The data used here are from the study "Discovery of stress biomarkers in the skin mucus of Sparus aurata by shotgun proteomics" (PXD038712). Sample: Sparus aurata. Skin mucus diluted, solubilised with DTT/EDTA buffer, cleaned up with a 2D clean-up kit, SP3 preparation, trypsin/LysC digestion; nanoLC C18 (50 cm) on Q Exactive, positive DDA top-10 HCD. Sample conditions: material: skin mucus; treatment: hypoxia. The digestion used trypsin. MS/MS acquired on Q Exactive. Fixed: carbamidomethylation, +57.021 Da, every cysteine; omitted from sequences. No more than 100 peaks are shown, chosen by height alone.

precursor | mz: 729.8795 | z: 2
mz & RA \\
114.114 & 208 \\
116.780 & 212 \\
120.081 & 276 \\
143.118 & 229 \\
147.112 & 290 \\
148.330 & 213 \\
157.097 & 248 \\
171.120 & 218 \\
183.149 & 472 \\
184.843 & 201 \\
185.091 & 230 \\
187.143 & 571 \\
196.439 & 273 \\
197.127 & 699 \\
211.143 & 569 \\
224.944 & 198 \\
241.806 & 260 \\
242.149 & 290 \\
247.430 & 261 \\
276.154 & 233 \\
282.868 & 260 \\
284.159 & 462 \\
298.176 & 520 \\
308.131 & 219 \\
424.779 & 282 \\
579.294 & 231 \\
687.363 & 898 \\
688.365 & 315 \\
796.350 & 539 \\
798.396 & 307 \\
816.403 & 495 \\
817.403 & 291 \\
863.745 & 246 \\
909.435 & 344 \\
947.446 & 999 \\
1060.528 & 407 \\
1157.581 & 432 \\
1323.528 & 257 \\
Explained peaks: 147.112 -> y1; 157.097 -> SP-CO internal; 183.149 -> PL-CO internal; 185.091 -> SP internal; 187.143 -> a2; 197.127 -> b2-H2O; 211.143 -> PL internal; 276.154 -> y2; 284.159 -> b3-H2O; 298.176 -> SPL internal; 579.294 -> y10^2+; 687.363 -> y6; 688.365 -> y6 iso1; 798.396 -> y7-H2O; 816.403 -> y7; 817.403 -> y7 iso1; 947.446 -> y8; 1060.528 -> y9; 1157.581 -> y10
Potential peptides:
1. ITSPLMEPNSIEK (firm)
PTMs: none
Monoisotopic mass: 1457.7436 Da
Precursor mass error: +0.6 ppm
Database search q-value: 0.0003
From protein: Proteasome subunit alpha type (PSMA5, A0A2R2YUM3)
Location: 54-66
Species: Sparus aurata